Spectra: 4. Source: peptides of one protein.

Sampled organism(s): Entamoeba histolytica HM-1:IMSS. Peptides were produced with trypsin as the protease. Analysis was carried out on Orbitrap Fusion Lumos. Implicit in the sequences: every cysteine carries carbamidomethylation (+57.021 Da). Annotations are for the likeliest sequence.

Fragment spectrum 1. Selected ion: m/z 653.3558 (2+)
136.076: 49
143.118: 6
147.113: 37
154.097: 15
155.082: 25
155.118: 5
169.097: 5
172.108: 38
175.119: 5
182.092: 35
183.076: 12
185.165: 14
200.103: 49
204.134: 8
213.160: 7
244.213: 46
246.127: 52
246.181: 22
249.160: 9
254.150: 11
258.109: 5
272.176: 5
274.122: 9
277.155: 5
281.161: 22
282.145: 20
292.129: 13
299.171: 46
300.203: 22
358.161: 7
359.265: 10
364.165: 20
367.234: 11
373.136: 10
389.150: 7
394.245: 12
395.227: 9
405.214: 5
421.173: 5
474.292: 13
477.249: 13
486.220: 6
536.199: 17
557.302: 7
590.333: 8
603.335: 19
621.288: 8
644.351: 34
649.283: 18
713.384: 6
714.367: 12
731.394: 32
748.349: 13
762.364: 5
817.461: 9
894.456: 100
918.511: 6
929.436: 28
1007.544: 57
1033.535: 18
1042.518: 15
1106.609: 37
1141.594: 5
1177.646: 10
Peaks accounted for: 136.076 = imm Y, 147.113 = y1, 172.108 = a2, 182.092 = b2-H2O, 183.076 = b2-NH3, 185.165 = int(VI-CO), 200.103 = b2, 213.160 = int(VI), 246.181 = y2, 249.160 = int(IY-CO), 258.109 = int(QE), 277.155 = int(IY), 281.161 = b3-H2O, 282.145 = b3-NH3, 292.129 = int(YQ), 299.171 = b3, 358.161 = int(EDI), 359.265 = y3, 373.136 = int(QED), 394.245 = b4-H2O, 395.227 = b4-NH3, 405.214 = int(IYQ), 421.173 = int(YQE), 474.292 = y4, 486.220 = int(QEDI), 536.199 = int(YQED), 603.335 = y5, 644.351 = precursor-H2O++, 713.384 = y6-H2O, 714.367 = y6-NH3, 731.394 = y6, 894.456 = y7, 929.436 = b8-H2O, 1007.544 = y8, 1042.518 = b9-H2O, 1106.609 = y9, 1141.594 = b10-H2O, 1177.646 = y10
Ranking:
#1 QAVIYQEDIVK | 99%
Another precursor seems to contribute: CIDTGAVIICGK (2+, m/z 653.83): 204.134 = y2, 274.122 = b2, 364.165 = y3, 389.150 = b3, 477.249 = y4, 590.333 = y5, 817.461 = y8, 918.511 = y9, 1033.535 = y10

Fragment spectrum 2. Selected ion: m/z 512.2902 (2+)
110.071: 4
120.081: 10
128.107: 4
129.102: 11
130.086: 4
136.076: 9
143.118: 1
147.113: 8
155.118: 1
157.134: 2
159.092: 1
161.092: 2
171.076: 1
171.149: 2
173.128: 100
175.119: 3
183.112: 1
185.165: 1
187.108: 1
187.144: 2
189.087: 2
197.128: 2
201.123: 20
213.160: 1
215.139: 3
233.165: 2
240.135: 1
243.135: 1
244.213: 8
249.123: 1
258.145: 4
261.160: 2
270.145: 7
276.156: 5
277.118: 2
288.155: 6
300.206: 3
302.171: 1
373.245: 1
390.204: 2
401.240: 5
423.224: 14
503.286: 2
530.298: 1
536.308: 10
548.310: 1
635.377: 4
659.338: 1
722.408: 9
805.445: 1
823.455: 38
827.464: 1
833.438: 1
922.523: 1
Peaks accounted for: 120.081 = imm F, 129.102 = y1-H2O, 130.086 = y1-NH3, 147.113 = y1, 161.092 = int(TS-CO), 171.076 = int(TS-H2O), 173.128 = a2, 183.112 = b2-H2O, 185.165 = int(VL-CO), 187.108 = int(SV), 189.087 = int(TS), 201.123 = b2, 213.160 = int(VL), 233.165 = int(LF-CO), 249.123 = int(FE-CO), 258.145 = y2-H2O, 261.160 = int(LF), 270.145 = int(VTS-H2O), 276.156 = y2, 277.118 = int(FE), 288.155 = int(VTS), 302.171 = b3, 390.204 = int(LFE), 401.240 = int(TSVL), 423.224 = y3, 503.286 = precursor-H2O++, 536.308 = y4, 635.377 = y5, 722.408 = y6, 805.445 = y7-H2O, 823.455 = y7, 922.523 = y8
Ranking:
#1 TVTSVLFEK | 99%

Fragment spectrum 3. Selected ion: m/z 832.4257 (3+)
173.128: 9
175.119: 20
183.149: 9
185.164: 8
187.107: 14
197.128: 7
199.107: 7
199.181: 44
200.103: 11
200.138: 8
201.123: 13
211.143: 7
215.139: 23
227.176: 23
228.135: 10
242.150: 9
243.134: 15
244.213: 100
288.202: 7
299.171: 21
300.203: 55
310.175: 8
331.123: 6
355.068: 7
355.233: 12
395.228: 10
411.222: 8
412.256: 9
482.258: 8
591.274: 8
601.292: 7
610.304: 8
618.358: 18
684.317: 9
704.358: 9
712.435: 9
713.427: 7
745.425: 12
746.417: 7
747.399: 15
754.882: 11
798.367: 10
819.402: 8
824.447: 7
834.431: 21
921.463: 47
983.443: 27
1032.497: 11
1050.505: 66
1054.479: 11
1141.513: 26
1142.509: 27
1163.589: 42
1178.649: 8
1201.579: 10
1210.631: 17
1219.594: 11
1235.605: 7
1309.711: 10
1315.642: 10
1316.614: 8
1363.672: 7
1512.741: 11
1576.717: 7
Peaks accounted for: 175.119 = y1, 199.181 = a2, 227.176 = b2, 288.202 = y2, 331.123 = int(TND), 618.358 = y5, 704.358 = b6, 747.399 = y6, 834.431 = y7, 921.463 = y8, 1032.497 = y9-H2O, 1050.505 = y9, 1163.589 = y10, 1201.579 = b11-H2O, 1219.594 = b11, 1315.642 = b12-NH3
Ranking:
#1 IITNDFLNSNSLIESSETQTLR | 99%
Another precursor seems to contribute: QAVIIGYFSDASVSAGQNSDATYK (3+, m/z 831.40): 200.103 = b2, 299.171 = b3, 310.175 = y2, 411.222 = y3, 412.256 = b4, 482.258 = y4, 684.317 = y6, 745.425 = b7, 798.367 = y7, 983.443 = y9, 1054.479 = y10, 1141.513 = y11

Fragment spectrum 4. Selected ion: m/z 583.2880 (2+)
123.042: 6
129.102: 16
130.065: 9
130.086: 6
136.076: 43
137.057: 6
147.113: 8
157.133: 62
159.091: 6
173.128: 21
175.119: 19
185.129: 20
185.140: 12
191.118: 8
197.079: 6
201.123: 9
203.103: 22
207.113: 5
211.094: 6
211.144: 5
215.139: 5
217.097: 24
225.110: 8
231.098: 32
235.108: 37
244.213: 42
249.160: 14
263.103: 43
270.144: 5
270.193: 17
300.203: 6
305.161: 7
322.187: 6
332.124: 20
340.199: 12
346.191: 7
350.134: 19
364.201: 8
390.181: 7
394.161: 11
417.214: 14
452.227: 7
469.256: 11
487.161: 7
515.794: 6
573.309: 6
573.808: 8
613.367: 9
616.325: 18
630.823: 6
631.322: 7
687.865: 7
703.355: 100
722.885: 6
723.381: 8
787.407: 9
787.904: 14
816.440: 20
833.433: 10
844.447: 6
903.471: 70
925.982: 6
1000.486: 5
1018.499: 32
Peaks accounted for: 173.128 = int(SI-CO), 175.119 = y1, 201.123 = int(SI), 235.108 = a2, 263.103 = b2, 305.161 = y2-NH3, 322.187 = y2, 332.124 = b3-H2O, 350.134 = b3, 452.227 = y3-NH3, 469.256 = y3, 616.325 = y4, 703.355 = y5, 816.440 = y6, 903.471 = y7, 1000.486 = y8-H2O, 1018.499 = y8
Ranking:
#1 FDSISFFFR | 99%

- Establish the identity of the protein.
  4-alpha-glucanotransferase (EHI_084680, C4M1J9).

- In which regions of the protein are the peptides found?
  QAVIYQEDIVK (205-215), TVTSVLFEK (340-348), FDSISFFFR (496-504), IITNDFLNSNSLIESSETQTLR (696-717).

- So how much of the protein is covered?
  6% of the protein: 51 of 825 residues.